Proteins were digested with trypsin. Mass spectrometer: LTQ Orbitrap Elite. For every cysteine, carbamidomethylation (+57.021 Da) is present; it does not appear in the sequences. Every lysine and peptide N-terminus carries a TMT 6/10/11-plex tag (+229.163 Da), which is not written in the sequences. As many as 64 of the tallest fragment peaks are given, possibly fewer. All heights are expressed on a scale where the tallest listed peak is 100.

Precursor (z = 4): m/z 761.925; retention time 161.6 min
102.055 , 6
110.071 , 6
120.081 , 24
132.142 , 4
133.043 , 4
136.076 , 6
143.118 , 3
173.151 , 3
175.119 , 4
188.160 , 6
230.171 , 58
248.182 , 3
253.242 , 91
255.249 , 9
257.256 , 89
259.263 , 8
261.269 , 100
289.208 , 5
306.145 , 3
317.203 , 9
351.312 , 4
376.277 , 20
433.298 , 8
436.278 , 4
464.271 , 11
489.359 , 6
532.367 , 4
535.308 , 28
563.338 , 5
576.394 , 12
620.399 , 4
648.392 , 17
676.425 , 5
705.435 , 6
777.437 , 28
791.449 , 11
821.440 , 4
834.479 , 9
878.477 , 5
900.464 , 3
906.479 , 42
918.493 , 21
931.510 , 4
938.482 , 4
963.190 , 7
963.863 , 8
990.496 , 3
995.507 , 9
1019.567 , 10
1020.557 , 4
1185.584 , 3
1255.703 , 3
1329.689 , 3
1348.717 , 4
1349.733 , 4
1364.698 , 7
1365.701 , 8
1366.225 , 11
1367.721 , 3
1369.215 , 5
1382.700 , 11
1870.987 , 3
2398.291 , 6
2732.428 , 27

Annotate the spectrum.
mz,ion
102.055,imm. E
120.081,imm. F
230.171,intact tag
289.208,a1
317.203,b1
376.277,y1
436.278,a2
464.271,b2
489.359,y2
535.308,b3
576.394,y3
620.399,a4
648.392,b4
705.435,y4
777.437,b5
834.479,y5
906.479,b6
931.510,y12-NH3(2+)
1019.567,b7
1255.703,y17(2+)
1364.698,b10-H2O
1365.701,b10-H2O isotope
1382.700,b10

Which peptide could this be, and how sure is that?
SFAIEELFTDRSEVKEESIK
Conf.: very strong
Also possible: none close

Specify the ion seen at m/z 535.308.
At m/z 535.308 the ion is b3, which denotes the first 3 residues (SFA), charge 1+.

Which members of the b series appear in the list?
b1, b2, b3, b4, b5, b6, b7 and b10.

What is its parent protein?
ADF-H domain-containing protein (MGAL_10B004338, A0A8B6CBH0), residues 14 to 33.